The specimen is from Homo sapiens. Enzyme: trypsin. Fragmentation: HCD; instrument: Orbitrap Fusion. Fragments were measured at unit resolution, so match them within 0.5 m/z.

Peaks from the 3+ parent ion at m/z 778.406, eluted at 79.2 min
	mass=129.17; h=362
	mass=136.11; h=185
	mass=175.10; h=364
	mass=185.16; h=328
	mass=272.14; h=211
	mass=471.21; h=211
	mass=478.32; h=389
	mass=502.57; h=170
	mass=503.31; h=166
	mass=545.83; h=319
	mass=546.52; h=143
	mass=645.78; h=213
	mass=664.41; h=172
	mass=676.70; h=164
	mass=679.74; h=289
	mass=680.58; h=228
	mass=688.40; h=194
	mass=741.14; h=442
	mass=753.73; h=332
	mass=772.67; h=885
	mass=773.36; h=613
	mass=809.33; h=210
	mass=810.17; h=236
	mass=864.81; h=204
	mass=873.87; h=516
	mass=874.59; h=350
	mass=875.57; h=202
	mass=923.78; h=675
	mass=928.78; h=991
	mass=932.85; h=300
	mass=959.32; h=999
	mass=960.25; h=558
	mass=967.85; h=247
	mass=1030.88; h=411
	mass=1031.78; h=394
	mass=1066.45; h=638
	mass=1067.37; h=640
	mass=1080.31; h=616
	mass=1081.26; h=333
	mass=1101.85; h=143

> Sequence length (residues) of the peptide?
Peptide length = 21 residues.

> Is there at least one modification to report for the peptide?
Yes, it carries acetylation on the N-terminus.

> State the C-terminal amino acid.
Arginine (R)

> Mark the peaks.
175.10  y1
478.32  y4
664.41  y6
753.73  y13^2
545.83  y14^3
967.85  y17^2
645.78  y17^3
741.14  y20^3
185.16  b2
272.14  b3
471.21  b5
959.32  b9
679.74  b12^2
928.78  b17^2
1030.88  b19^2
1080.31  b20^2
1101.85  y20-H2O^2
688.40  y12^2 or y18^3
809.33  y14-H2O^2 or y14-NH3^2
772.67  precursor-H2O^3
960.25  b9 iso1

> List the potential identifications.
(ac)-AASQAVEEMRSRVVLGEFGVR, firm

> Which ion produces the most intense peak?
That peak, m/z 959.32, is b9: the first 9 residues (AASQAVEEM), charge 1+.